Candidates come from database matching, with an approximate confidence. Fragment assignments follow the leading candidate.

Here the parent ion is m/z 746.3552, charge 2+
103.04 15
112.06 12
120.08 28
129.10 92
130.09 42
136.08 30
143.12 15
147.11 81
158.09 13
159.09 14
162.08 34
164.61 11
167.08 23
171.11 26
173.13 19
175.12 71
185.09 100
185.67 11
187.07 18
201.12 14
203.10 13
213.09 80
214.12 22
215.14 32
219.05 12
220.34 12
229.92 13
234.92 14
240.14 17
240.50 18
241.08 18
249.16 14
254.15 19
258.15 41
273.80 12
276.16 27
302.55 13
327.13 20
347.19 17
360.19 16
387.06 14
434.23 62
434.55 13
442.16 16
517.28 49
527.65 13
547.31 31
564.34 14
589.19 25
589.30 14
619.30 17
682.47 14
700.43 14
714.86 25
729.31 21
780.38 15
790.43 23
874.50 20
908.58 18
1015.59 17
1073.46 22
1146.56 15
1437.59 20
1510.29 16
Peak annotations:
| m/z | ion |
|---|---|
| 129.10 | y1-H2O |
| 130.09 | y1-NH3 |
| 147.11 | y1 |
| 185.09 | a2 |
| 213.09 | b2 |
| 258.15 | y2-H2O |
| 276.16 | y2 |
| 327.13 | b3 |
| 347.19 | y3 |
| 434.23 | y4 |
| 442.16 | b4 |
| 547.31 | y5 |
| 589.19 | b5 |
| 790.43 | y7 |
Possible peptides:
1. [Delta:H(2)C(2)]-DANDM[Oxidation]LDKLSAEK (confidence 90%)
Intensity explained: 41% | Bonds covered: 10 of 12

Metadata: Protein cleavage by trypsin. Acquisition was done on Q Exactive. Fragments with a clear isotope pattern were recalculated as singly charged ions.